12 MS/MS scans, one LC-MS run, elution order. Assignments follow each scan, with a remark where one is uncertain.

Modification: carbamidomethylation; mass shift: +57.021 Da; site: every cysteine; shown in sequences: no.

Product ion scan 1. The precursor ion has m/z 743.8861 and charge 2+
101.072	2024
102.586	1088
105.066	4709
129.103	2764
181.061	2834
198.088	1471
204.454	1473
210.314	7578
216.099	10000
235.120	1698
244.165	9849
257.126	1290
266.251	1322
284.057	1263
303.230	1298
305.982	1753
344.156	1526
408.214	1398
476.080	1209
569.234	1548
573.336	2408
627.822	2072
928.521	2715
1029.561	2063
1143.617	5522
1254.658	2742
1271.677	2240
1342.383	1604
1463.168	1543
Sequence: SQQNTGNAINSKPK (confidence 90%)
Molecular formula: C60H103N21O23 | Bond coverage: 6 of 13 | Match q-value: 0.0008 | Protein: Membrane protein (CD630_28200, Q183Q7) | Residues: 2-15 | Protein's organism: Clostridioides difficile | Residues whose order the peaks leave open: S1-Q2, G6-I9, N10-K12, P13-K14
Labelled peaks:
* 101.072 = imm. Q
* 129.103 = y1-H2O
* 198.088 = b2-H2O
* 216.099 = b2
* 244.165 = y2
* 257.126 = internal-QQ
* 344.156 = b3
* 573.336 = y5
* 627.822 = y12-NH3++
* 928.521 = y9
* 1029.561 = y10
* 1143.617 = y11
* 1254.658 = y12-NH3
* 1271.677 = y12

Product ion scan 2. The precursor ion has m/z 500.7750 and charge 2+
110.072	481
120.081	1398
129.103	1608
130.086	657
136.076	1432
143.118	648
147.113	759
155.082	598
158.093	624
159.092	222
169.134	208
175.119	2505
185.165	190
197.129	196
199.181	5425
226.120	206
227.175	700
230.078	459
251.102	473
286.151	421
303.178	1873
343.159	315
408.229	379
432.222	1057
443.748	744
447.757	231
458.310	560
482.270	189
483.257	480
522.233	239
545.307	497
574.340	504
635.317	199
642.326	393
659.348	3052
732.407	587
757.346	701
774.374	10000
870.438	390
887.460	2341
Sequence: IIDNIEQR (confidence 99%)
Molecular formula: C42H73N13O15 | Bond coverage: 7 of 7 | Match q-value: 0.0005 | Protein: aminodeoxychorismate synthase (pabB, Q18BW5) | Residues: 148-155 | Protein's organism: Clostridioides difficile | Residues whose order the peaks leave open: none
Labelled peaks:
* 158.093 = y1-NH3
* 175.119 = y1
* 199.181 = a2
* 227.175 = b2
* 230.078 = internal-DN
* 286.151 = y2-NH3
* 303.178 = y2
* 343.159 = internal-IDN
* 432.222 = y3
* 545.307 = y4
* 642.326 = y5-NH3
* 659.348 = y5
* 757.346 = y6-NH3
* 774.374 = y6
* 870.438 = y7-NH3
* 887.460 = y7

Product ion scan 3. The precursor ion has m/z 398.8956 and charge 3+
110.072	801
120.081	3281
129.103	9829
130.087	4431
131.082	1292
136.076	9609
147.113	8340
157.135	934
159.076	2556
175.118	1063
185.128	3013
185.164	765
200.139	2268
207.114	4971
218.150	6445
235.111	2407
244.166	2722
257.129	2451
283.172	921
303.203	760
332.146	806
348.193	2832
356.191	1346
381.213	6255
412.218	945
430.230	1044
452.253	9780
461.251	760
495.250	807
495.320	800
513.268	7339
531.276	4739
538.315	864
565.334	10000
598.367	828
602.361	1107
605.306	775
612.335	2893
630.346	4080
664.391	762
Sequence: KATETVLAYAK (confidence 99%)
Molecular formula: C54H91N13O17 | Bond coverage: 8 of 10 | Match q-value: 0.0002 | Protein: Ketol-acid reductoisomerase (NADP(+)) (ilvC, Q18C83) | Residues: 160-170 | Protein's organism: Clostridioides difficile | Residues whose order the peaks leave open: K1-A2, T3-E4
Labelled peaks:
* 129.103 = y1-H2O
* 130.087 = y1-NH3
* 136.076 = imm. Y
* 147.113 = y1
* 157.135 = internal-LA-CO
* 185.128 = internal-LA
* 200.139 = b2
* 218.150 = y2
* 283.172 = y5++
* 332.146 = internal-TET
* 348.193 = internal-LAY
* 381.213 = y3
* 412.218 = b4-H2O
* 430.230 = b4
* 452.253 = y4
* 513.268 = b5-H2O
* 531.276 = b5
* 565.334 = y5
* 612.335 = b6-H2O
* 630.346 = b6

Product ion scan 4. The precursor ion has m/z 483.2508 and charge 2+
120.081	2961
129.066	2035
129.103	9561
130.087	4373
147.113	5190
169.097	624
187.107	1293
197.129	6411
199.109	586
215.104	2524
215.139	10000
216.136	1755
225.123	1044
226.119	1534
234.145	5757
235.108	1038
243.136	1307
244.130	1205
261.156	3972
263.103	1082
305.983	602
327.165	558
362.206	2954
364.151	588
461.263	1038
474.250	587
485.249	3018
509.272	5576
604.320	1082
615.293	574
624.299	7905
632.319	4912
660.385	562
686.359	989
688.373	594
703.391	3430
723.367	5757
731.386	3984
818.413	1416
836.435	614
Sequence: EIVDFTNK (confidence 99%)
Molecular formula: C43H68N10O15 | Bond coverage: 6 of 7 | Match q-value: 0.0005 | Protein: DNA helicase, UvrD/REP type (CD630_13300, Q18BJ7) | Residues: 387-394 | Protein's organism: Clostridioides difficile | Residues whose order the peaks leave open: E1-I2
Labelled peaks:
* 120.081 = imm. F
* 129.103 = y1-H2O
* 130.087 = y1-NH3
* 147.113 = y1
* 187.107 = internal-VD-CO
* 215.104 = internal-VD
* 215.139 = a2
* 225.123 = b2-H2O
* 235.108 = internal-DF-CO
* 243.136 = b2
* 244.130 = y2-NH3
* 261.156 = y2
* 263.103 = internal-DF
* 362.206 = y3
* 364.151 = internal-DFT
* 474.250 = prec-H2O++
* 509.272 = y4
* 624.299 = y5
* 723.367 = y6

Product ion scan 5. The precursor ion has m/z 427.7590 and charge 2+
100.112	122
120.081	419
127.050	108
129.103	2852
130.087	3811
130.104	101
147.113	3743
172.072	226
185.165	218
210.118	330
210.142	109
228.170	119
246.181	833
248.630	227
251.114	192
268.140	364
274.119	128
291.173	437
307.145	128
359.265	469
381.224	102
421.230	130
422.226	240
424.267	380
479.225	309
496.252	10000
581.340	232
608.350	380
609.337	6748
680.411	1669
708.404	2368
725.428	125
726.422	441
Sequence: (pyro)-QRLDIVK (confidence 99%)
Molecular formula: C38H67N11O11 | Bond coverage: 5 of 6 | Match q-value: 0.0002 | Protein: Spore coat protein (sipL, Q181G7) | Residues: 137-143 | Protein's organism: Clostridioides difficile | Residues whose order the peaks leave open: Q1-R2
Labelled peaks:
* 129.103 = y1-H2O
* 130.087 = y1-NH3
* 130.104 = y1-H2O isotope
* 147.113 = y1
* 228.170 = y2-H2O
* 246.181 = y2
* 248.630 = b4++
* 251.114 = b2-NH3
* 268.140 = b2
* 359.265 = y3
* 381.224 = b3
* 479.225 = b4-NH3
* 496.252 = b4
* 581.340 = a5
* 609.337 = b5
* 680.411 = a6
* 708.404 = b6

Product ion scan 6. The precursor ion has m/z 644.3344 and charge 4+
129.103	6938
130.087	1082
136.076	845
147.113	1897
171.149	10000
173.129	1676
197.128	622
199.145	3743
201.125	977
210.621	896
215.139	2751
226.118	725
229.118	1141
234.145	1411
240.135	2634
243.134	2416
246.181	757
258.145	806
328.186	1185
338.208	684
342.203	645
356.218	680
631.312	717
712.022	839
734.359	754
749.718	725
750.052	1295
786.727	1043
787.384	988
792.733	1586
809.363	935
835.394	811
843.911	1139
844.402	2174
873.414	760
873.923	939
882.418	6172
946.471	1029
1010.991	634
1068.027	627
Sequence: VVELLEKPACDCTDEKAKELVK (confidence 90%)
Molecular formula: C110H188N28O38S2 | Bond coverage: 8 of 21 | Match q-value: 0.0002 | Protein: Pyruvate:ferredoxin oxidoreductase (pfo, Q183B6) | Residues: 933-954 | Protein's organism: Clostridioides difficile | Residues whose order the peaks leave open: P8-L20
Labelled peaks:
* 129.103 = y1-H2O
* 130.087 = y1-NH3
* 147.113 = y1
* 171.149 = a2
* 199.145 = b2
* 201.125 = internal-VE-CO
* 215.139 = internal-EL-CO
* 229.118 = internal-VE
* 240.135 = internal-EK-H2O
* 243.134 = internal-EL
* 246.181 = y2
* 258.145 = internal-EK
* 328.186 = b3
* 338.208 = internal-ELL-H2O
* 342.203 = internal-VEL
* 356.218 = internal-ELL
* 631.312 = y16+++
* 712.022 = y18+++
* 749.718 = y19+++
* 750.052 = y19+++ isotope
* 792.733 = y20+++
* 873.414 = y15-H2O++
* 873.923 = y15-H2O++ isotope
* 882.418 = y15++
* 946.471 = y16++
* 1010.991 = y17++

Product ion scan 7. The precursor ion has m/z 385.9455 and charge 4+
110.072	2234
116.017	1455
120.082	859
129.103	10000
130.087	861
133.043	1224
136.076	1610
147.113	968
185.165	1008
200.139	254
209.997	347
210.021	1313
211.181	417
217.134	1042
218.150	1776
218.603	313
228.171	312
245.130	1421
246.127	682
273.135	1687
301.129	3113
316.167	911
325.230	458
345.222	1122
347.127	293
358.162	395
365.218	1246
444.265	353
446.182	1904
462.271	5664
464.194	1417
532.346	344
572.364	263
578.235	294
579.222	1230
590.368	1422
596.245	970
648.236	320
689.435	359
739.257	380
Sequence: HYYDCIVKPFAK (confidence 99%)
Molecular formula: C73H105N17O18S | Bond coverage: 10 of 11 | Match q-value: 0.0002 | Protein: Anaerobic nitric oxide reductase flavorubredoxin (FlRd) (FlavoRb) (norV, Q18B19) | Residues: 190-201 | Protein's organism: Clostridioides difficile | Residues whose order the peaks leave open: H1-Y2
Labelled peaks:
* 110.072 = imm. H
* 120.082 = imm. F
* 129.103 = y1-H2O
* 130.087 = y1-NH3
* 133.043 = imm. C(cam)
* 136.076 = imm. Y
* 147.113 = y1
* 200.139 = y2-H2O
* 217.134 = internal-PF-CO
* 218.150 = y2
* 228.171 = internal-VK
* 245.130 = internal-PF
* 273.135 = a2
* 301.129 = b2
* 316.167 = internal-PFA
* 345.222 = y6++
* 365.218 = y3
* 444.265 = y4-H2O
* 446.182 = b3-H2O
* 462.271 = y4
* 464.194 = b3
* 579.222 = b4
* 590.368 = y5
* 689.435 = y6
* 739.257 = b5

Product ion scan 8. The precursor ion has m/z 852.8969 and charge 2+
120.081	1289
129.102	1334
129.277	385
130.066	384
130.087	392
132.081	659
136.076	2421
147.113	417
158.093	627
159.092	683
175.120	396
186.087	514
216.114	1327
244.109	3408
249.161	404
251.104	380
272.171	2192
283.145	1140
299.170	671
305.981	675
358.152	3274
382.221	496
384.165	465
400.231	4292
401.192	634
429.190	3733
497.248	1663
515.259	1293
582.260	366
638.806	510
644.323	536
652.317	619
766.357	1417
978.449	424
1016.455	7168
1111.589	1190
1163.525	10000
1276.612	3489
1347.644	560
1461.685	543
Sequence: GWNALFYSNHDQPR (confidence 99%)
Molecular formula: C77H105N23O22 | Bond coverage: 11 of 13 | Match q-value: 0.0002 | Protein: Trehalose-6-phosphate hydrolase (treA, Q184S7) | Residues: 319-332 | Protein's organism: Clostridioides difficile | Residues whose order the peaks leave open: G1-W2, Y7-S8
Labelled peaks:
* 120.081 = imm. F
* 136.076 = imm. Y
* 158.093 = y1-NH3
* 159.092 = imm. W
* 175.120 = y1
* 186.087 = internal-NA
* 216.114 = a2
* 244.109 = b2
* 251.104 = internal-YS
* 272.171 = y2
* 299.170 = internal-NAL
* 358.152 = b3
* 382.221 = y3-H2O
* 400.231 = y3
* 401.192 = a4
* 429.190 = b4
* 497.248 = y4-H2O
* 515.259 = y4
* 582.260 = y9++
* 638.806 = y10++
* 652.317 = y5
* 766.357 = y6
* 1016.455 = y8
* 1163.525 = y9
* 1276.612 = y10
* 1347.644 = y11
* 1461.685 = y12

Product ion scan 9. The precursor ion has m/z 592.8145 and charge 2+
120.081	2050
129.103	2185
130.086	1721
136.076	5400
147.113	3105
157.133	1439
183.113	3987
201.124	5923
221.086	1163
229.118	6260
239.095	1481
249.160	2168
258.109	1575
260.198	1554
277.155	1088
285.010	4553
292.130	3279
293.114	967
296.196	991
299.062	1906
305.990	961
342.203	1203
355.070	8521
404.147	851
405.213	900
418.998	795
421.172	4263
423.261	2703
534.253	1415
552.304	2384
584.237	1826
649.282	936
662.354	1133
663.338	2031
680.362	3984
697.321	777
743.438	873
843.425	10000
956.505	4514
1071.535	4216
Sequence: LDIYQEYIK (confidence 99%)
Molecular formula: C56H85N11O17 | Bond coverage: 8 of 8 | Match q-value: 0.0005 | Protein: Glutamate--tRNA ligase (gltX, Q18CD6) | Residues: 95-103 | Protein's organism: Clostridioides difficile | Residues whose order the peaks leave open: none
Labelled peaks:
* 129.103 = y1-H2O
* 130.086 = y1-NH3
* 136.076 = imm. Y
* 147.113 = y1
* 201.124 = a2
* 229.118 = b2
* 249.160 = internal-IY-CO
* 258.109 = internal-QE
* 260.198 = y2
* 277.155 = internal-IY
* 292.130 = internal-YQ
* 293.114 = internal-EY
* 342.203 = b3
* 405.213 = internal-IYQ
* 421.172 = internal-YQE
* 423.261 = y3
* 534.253 = internal-IYQE
* 552.304 = y4
* 584.237 = internal-YQEY
* 662.354 = y5-H2O
* 663.338 = y5-NH3
* 680.362 = y5
* 843.425 = y6
* 956.505 = y7
* 1071.535 = y8

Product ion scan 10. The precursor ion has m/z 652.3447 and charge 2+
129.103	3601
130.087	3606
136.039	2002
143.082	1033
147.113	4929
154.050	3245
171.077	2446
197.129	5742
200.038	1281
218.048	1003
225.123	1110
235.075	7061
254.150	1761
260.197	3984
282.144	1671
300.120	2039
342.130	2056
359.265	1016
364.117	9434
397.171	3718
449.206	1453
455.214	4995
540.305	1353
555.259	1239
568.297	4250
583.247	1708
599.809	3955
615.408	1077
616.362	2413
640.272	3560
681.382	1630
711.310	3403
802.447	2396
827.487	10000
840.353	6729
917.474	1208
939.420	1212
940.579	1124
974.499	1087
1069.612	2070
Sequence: SM(ox)EIPDELIIK (confidence 99%)
Molecular formula: C57H98N12O20S | Bond coverage: 6 of 10 | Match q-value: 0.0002 | Protein: Tyrosine--tRNA ligase (tyrS, Q18C40) | Residues: 252-262 | Protein's organism: Clostridioides difficile | Residues whose order the peaks leave open: S1-M2, P5-D6, E7-I9
Labelled peaks:
* 129.103 = y1-H2O
* 130.087 = y1-NH3
* 147.113 = y1
* 171.077 = b2-CH4SO
* 235.075 = b2
* 260.197 = y2
* 300.120 = b3-CH4SO
* 342.130 = internal-PDE
* 364.117 = b3
* 455.214 = internal-EIPD
* 568.297 = internal-PDELI
* 615.408 = y5
* 681.382 = internal-PDELII
* 827.487 = y7
* 940.579 = y8
* 1069.612 = y9

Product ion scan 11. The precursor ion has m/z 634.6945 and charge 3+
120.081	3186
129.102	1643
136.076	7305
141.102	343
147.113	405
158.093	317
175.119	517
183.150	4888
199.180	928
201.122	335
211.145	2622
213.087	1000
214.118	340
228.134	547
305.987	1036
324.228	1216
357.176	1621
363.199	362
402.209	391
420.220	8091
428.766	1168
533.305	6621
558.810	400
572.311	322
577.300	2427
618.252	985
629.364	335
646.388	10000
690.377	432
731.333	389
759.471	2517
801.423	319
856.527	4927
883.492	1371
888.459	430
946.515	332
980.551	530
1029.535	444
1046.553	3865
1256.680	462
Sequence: LNELKDLGYPILLGTSR (confidence 99%)
Molecular formula: C86H144N22O26 | Bond coverage: 10 of 16 | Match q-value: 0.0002 | Protein: Dihydropteroate synthase (folP, Q18BX0) | Residues: 196-212 | Protein's organism: Clostridioides difficile | Residues whose order the peaks leave open: L1-N2, L4-G8, T15-S16
Labelled peaks:
* 136.076 = imm. Y
* 158.093 = y1-NH3
* 175.119 = y1
* 183.150 = internal-PI-CO
* 211.145 = internal-PI
* 228.134 = b2
* 324.228 = internal-PIL
* 357.176 = b3
* 363.199 = y3
* 402.209 = y4-H2O
* 420.220 = y4
* 428.766 = y8++
* 533.305 = y5
* 572.311 = b10++
* 629.364 = y6-NH3
* 646.388 = y6
* 759.471 = y7
* 856.527 = y8
* 883.492 = b8
* 1029.535 = b9-NH3
* 1046.553 = b9
* 1256.680 = b11

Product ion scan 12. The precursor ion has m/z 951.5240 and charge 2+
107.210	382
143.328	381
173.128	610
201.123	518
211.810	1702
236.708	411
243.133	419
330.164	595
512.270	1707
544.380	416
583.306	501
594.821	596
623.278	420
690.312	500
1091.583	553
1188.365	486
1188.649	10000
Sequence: SLELASIPPILFSEVMR (confidence 45%) / SLELASIPPIIFSEVMR (confidence 45%)
The sequence fits with Ile and with Leu.
Labelled peaks under the best match:
* 173.128 = a2
* 201.123 = b2
* 243.133 = internal-LE
* 330.164 = b3
* 583.306 = b6-H2O
* 594.821 = y10++
* 1091.583 = y9

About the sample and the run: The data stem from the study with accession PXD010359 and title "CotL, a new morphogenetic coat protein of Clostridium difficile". Sample species: Clostridioides difficile 630. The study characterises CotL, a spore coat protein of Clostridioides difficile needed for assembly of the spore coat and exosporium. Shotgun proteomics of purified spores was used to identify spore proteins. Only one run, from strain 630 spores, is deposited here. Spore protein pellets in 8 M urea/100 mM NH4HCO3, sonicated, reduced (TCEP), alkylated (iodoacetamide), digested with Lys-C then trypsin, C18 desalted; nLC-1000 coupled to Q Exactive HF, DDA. The sample: strain: 630; material: spores; extract: total spore proteins, urea 8 M. Proteins were proteolysed with trypsin. These are HCD spectra acquired on Q Exactive HF.